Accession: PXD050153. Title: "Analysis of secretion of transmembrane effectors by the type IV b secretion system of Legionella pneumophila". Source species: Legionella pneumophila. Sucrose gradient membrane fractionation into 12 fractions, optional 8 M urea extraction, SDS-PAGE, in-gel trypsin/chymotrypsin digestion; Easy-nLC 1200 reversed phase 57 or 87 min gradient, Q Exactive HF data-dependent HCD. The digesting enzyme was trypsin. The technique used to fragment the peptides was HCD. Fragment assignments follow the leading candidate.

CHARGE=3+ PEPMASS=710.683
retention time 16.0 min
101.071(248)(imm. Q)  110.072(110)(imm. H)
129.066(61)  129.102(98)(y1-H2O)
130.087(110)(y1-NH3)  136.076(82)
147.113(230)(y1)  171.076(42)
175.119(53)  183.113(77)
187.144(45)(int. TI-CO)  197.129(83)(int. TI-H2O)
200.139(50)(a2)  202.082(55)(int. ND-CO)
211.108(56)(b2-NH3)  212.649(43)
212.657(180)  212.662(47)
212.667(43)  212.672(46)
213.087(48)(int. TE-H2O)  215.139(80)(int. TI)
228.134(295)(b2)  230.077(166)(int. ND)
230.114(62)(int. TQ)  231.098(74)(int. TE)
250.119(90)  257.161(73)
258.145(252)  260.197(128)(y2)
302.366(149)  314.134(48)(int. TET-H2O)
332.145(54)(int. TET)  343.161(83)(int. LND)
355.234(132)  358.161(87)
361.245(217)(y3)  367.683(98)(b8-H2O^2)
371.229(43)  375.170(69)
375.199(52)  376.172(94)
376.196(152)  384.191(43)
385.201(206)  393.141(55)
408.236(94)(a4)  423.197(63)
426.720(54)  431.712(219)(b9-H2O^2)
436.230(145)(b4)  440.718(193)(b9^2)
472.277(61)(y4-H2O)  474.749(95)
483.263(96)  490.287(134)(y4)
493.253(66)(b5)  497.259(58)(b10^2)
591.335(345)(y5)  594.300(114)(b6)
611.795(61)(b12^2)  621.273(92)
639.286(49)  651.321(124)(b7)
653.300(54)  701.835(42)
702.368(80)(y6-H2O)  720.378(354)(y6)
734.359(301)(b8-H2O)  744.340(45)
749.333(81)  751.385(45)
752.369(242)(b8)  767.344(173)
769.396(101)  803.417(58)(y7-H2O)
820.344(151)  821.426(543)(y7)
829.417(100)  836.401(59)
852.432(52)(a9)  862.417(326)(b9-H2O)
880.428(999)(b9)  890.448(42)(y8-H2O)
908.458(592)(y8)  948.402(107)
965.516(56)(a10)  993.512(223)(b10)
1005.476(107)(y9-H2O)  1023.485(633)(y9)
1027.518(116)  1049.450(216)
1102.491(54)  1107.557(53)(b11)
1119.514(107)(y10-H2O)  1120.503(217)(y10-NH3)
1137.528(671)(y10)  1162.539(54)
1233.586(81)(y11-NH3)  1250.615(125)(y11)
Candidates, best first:
1. INAHGTGTQLNDSTETETIK, probability 0.99
Modified residues: none; Formula: C87H144N26O36; Bonds covered: 17 of 19; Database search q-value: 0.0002; Peptide ends: one end was not made by the enzyme; Order not fixed by the main ion series: I1-N2, A3-H4